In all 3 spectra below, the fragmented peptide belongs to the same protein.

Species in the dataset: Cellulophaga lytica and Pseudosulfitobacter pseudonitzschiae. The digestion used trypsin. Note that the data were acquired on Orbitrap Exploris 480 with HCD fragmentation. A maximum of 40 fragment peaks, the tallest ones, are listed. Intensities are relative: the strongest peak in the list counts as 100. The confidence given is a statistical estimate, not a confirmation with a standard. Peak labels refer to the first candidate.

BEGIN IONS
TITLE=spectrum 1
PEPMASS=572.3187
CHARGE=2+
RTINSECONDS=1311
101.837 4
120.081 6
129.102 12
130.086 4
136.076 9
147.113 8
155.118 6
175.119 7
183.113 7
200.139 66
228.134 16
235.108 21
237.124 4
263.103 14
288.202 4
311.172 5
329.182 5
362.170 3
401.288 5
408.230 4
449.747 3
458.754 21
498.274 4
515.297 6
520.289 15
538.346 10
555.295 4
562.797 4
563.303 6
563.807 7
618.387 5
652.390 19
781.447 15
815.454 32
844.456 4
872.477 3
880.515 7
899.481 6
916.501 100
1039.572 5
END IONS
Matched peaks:
136.076: immonium Y
175.119: y1
200.139: a2
228.134: b2
288.202: y2
311.172: b3-H2O
329.182: b3
401.288: y3
408.230: y6²⁺
449.747: y7-H2O²⁺
458.754: y7²⁺
515.297: y8²⁺
538.346: y4
563.807: prec-NH3²⁺
652.390: y5
815.454: y6
899.481: y7-NH3
916.501: y7
Top candidate: NITYNHLLR, 99%

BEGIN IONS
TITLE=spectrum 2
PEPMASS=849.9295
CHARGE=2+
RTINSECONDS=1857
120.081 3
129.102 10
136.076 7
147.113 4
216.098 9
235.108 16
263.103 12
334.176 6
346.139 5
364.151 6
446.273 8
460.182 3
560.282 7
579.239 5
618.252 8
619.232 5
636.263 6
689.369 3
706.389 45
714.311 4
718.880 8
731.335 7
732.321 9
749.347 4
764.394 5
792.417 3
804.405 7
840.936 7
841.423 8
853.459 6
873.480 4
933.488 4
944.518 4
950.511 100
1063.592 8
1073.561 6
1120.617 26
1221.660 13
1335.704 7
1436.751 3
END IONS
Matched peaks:
120.081: immonium F
129.102: y1-H2O
136.076: immonium Y
147.113: y1
216.098: int(TN)
235.108: a2
263.103: b2
346.139: b3-H2O
364.151: b3
446.273: y4
460.182: b4-H2O
560.282: int(PYGNK)
579.239: b5
618.252: b6-H2O
619.232: b6-NH3
636.263: b6
689.369: y6-NH3
706.389: y6
718.880: y13²⁺
731.335: b7-H2O
732.321: b7-NH3
749.347: b7
792.417: y14²⁺
841.423: prec-NH3²⁺
853.459: y7
933.488: y8-NH3
950.511: y8
1063.592: y9
1120.617: y10
1221.660: y11
1335.704: y12
1436.751: y13
Top candidate: DFTNTGLPFPYGNKK, 99%

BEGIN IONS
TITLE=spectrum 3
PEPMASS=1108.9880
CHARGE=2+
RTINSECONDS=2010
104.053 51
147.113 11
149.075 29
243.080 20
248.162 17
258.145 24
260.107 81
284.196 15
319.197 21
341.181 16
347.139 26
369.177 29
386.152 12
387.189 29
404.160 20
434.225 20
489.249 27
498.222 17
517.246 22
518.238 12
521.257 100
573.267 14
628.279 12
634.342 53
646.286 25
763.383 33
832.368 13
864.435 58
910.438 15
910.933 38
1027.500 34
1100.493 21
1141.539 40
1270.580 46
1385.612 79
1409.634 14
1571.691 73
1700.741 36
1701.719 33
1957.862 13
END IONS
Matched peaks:
104.053: immonium M
147.113: y1
243.080: b2-NH3
248.162: y2
258.145: int(SGL)
260.107: b2
319.197: y3
347.139: b3
386.152: b4-H2O
387.189: int(SGLE)
404.160: b4
434.225: y4
489.249: a5
517.246: b5
521.257: y5
628.279: b6-H2O
634.342: y6
646.286: b6
763.383: y7
832.368: b7
864.435: y8
1027.500: y9
1141.539: y10
1270.580: y11
1385.612: y12
1571.691: y13
1700.741: y14
1957.862: y17
Top candidate: MQSGLEWDENYTEISDATK, 99%

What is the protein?
Beta-lactamase (Celly_2795, F0RB35, Cellulophaga lytica).

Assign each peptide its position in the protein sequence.
DFTNTGLPFPYGNKK (133-147), NITYNHLLR (244-252), MQSGLEWDENYTEISDATK (253-271).

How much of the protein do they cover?
Residues covered: 43; residues in the protein: 463; coverage: 9%.